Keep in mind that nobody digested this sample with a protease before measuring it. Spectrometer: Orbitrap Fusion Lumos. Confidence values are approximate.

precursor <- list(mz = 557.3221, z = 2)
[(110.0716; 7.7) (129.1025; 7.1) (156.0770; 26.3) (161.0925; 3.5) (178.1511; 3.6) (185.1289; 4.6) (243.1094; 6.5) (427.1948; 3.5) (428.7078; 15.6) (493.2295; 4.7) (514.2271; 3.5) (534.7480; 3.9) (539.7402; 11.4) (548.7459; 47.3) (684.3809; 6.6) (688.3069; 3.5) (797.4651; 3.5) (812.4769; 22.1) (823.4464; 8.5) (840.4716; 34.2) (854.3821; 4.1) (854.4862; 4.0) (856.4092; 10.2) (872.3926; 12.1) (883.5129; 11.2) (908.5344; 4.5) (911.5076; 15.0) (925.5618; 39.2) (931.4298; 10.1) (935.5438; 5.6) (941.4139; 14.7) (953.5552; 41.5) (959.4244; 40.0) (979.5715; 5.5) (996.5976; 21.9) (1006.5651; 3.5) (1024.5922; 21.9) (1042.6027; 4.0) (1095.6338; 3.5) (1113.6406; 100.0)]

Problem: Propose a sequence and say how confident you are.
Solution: AERKAQGVLAA
Reliability: confident

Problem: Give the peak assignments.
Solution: y2 at 161.09; b6 at 684.38; a8 at 812.48; b8-NH3 at 823.45; b8 at 840.47; a9 at 925.56; b9-H2O at 935.54; b9 at 953.56; a10 at 996.60; b10 at 1024.59; y10 at 1042.60; p at 1113.64

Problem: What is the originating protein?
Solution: Laminin subunit beta-2 (LAMB2, P55268), residues 1717 to 1727.

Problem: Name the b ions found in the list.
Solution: b6, b8, b9 and b10.

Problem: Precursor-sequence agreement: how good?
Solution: Taking 557.3224 as the calculated m/z, the error equals -0.5 ppm.